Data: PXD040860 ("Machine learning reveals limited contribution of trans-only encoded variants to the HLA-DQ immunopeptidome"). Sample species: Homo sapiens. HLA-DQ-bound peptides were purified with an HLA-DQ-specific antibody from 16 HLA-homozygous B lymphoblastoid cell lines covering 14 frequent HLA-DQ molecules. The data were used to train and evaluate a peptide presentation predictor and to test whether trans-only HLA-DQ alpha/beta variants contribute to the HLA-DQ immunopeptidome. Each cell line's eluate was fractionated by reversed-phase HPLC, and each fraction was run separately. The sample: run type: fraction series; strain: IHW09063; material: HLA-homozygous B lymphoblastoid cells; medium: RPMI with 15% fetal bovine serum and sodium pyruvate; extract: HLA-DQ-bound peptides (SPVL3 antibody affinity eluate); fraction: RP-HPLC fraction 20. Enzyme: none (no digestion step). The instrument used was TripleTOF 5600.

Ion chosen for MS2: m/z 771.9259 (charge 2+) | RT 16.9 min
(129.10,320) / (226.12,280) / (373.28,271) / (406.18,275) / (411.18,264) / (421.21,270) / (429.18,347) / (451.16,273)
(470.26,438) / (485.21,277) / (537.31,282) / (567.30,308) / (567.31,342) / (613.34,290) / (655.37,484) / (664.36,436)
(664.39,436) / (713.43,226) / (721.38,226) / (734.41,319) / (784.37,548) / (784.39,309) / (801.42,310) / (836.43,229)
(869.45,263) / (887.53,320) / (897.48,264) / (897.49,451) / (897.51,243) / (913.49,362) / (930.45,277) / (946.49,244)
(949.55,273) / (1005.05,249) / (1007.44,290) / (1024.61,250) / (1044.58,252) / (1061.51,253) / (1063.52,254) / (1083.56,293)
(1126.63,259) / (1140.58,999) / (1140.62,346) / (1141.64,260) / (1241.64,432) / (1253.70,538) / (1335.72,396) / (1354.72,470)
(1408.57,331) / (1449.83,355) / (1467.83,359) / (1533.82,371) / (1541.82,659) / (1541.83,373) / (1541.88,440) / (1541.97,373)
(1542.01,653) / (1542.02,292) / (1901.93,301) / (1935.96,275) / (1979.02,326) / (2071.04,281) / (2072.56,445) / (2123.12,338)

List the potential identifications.
INQYHQLKDITLG [99%]

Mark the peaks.
887.53,y8+
1024.61,y9+
784.37,b6+
897.48,b7+
1140.58,b9+
1253.70,b10+
1354.72,b11+
1467.83,b12+
734.41,b12++
1449.83,b12-H2O+

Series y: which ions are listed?
y8 and y9.

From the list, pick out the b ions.
b6, b7, b9, b10, b11 and b12.